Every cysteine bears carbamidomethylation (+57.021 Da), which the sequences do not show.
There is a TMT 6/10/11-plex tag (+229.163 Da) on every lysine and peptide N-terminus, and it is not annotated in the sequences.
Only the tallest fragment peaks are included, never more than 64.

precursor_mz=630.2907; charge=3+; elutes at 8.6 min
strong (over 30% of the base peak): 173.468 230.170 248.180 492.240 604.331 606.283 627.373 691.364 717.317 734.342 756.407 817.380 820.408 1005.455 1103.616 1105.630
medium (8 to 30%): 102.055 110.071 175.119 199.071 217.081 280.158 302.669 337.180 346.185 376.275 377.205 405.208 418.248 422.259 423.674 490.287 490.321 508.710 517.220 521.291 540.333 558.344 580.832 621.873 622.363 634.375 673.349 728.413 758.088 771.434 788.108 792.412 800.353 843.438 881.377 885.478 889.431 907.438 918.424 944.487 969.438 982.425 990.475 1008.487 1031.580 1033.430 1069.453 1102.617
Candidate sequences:
- M(ox)LNSESTM(ox)QNSTER [0.99]
PTMs: oxidation on M1 and oxidation on M8
Chemical formula: C70[13C]4H126N21[15N]O31S2
Calculated mass: 1887.8505 Da
Explained intensity: 58%
Bonds covered: 12 of 13
Residues the ladder does not order: T12-E13
Peak assignments: 734.342 [y6], 606.283 [y5], 820.408 [b5], 604.331 [b3], 691.364 [b4], 756.407 [b5-CH4SO], 717.317 [y6-NH3], 230.170 [tag ion], 817.380 [y7-CH4SO], 492.240 [y4], 1005.455 [y9-CH4SO], 175.119 [y1], 881.377 [y7], 1069.453 [y9], 907.438 [b6], 673.349 [b4-H2O], 540.333 [b3-CH4SO], 990.475 [b7-H2O], 377.205 [b1], 102.055 [imm. E], 405.208 [y3], 889.431 [b6-H2O], 918.424 [y8-CH4SO], 982.425 [y8], 1008.487 [b7], 843.438 [b6-CH4SO], 490.287 [b2], 792.412 [a5], 199.071 [int. SE-H2O], 944.487 [b7-CH4SO], 217.081 [int. SE]

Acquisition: Sample source (organism): Thermochaetoides thermophila. Recorded for this sample: strain: CGMCC 3.17990; material: mycelium; medium: CCM medium; time: 3 days growth; temperature: 30, 50 and 55 °C mixed in one TMT set; fraction: 3. Cleaved with trypsin. Fragmentation: HCD; instrument: Q Exactive Plus.